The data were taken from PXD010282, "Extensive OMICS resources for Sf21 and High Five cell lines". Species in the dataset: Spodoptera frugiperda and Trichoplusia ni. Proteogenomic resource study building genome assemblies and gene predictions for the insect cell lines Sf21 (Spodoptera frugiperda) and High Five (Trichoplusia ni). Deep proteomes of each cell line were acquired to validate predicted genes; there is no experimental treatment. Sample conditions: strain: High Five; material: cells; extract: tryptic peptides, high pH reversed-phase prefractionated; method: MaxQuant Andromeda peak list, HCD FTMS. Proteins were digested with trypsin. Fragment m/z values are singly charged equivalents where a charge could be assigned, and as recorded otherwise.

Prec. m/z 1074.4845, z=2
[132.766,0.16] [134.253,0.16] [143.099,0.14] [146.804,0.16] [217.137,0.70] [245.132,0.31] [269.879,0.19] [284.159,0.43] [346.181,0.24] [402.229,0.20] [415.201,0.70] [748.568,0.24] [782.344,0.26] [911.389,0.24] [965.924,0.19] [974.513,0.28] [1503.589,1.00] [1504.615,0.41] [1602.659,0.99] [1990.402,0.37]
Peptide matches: {"MLTSIVGYNEEEMNNEFK": "good"}
Molecular formula: C92H142N22O33S2 | Calculated mass: 2146.9551 Da | Error: -0.3 ppm | Explained intensity: 61% | Cleavages seen: 6 of 17 | Residues whose order the peaks leave open: M1-L2, S4-I5, G7-E11, M13-K18
Assigned peaks:
y12	1503.59
y13	1602.66
b4-H2O	415.20
a2	217.14
b2	245.13
y6	782.34
y7	911.39
b3	346.18